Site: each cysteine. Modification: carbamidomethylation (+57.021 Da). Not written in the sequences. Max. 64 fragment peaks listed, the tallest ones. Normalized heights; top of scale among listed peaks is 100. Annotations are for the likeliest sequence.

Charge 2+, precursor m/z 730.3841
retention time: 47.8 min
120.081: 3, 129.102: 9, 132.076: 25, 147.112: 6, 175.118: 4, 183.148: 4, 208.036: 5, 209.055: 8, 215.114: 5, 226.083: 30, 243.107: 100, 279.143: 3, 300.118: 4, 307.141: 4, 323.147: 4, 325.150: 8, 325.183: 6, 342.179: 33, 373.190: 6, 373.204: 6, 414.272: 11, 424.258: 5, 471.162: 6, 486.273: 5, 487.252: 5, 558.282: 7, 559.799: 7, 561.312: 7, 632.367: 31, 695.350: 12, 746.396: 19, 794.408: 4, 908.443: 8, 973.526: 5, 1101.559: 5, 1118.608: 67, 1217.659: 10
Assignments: 147.112 = y1 | 373.204 = y3 | 487.252 = y4 | 558.282 = y5 | 695.350 = y6 | 794.408 = y7 | 908.443 = y8 | 1118.608 = y10 | 559.799 = y10^2 | 1217.659 = y11 | 243.107 = b2 | 342.179 = b3 | 973.526 = b9 | 129.102 = y1-18 | 1101.559 = y10-17 | 226.083 = b2-17 | 325.150 = b3-17 | 215.114 = a2 | 323.147 = HAN internal | 325.183 = QVP internal | 561.312 = PINVH internal
Top candidate: NQVPINVHANPEK
ID confidence: 0.99
Mods: none
Elemental formula: C63H102N20O20
Error: -2.9 ppm
Intensity explained: 71%
Bond coverage: 9 of 12
From protein: Myomesin-1 (Myom1, A0A8I6GBP8)
Location: 317-329
Protein's organism: Rattus norvegicus

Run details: The material is from Rattus norvegicus. The peptides result from digestion with trypsin. Recorded on Q Exactive.